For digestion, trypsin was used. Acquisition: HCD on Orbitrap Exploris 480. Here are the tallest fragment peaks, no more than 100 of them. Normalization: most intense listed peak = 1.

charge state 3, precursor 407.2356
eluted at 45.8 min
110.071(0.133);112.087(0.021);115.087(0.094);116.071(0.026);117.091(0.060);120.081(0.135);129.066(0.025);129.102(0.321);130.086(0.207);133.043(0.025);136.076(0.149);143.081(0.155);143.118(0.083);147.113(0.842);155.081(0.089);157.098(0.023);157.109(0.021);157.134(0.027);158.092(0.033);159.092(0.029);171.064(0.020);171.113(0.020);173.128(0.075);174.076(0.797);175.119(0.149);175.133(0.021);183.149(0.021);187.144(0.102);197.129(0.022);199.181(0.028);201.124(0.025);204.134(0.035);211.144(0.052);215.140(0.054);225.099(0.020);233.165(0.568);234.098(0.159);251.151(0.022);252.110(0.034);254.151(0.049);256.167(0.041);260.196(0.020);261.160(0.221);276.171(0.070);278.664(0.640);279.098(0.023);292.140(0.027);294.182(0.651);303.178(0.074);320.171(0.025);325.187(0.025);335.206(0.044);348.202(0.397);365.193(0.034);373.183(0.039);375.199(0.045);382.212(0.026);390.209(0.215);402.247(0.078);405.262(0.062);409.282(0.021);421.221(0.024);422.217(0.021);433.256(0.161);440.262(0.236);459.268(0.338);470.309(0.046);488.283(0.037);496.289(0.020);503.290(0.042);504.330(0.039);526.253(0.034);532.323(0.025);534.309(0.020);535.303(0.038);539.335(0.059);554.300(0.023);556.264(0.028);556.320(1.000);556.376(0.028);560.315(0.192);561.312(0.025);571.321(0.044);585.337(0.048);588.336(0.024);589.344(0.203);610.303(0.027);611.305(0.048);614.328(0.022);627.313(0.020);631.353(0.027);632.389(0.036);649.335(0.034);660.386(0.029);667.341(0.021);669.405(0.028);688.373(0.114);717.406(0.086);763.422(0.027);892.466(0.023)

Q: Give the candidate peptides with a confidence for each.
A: RYIVGAGINTR [0.99]

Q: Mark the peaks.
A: [(390.209, "y3"), (589.344, "b5"), (560.315, "y5"), (433.256, "b3"), (175.119, "y1"), (136.076, "imm Y"), (688.373, "y7"), (717.406, "b7"), (405.262, "a3"), (503.290, "y4"), (504.330, "a4"), (373.183, "y3-17"), (632.389, "a6"), (158.092, "y1-17"), (660.386, "b6"), (631.353, "y6"), (532.323, "b4"), (320.171, "b2"), (614.328, "y6-17"), (157.109, "y1-18"), (112.087, "imm R-17")]
Another precursor seems to contribute: AALPGVAGR (2+, m/z 406.24): b2 143.081, b3 256.167, y3 303.178, y4 402.247, y5 459.268, y6 556.320, y7 669.405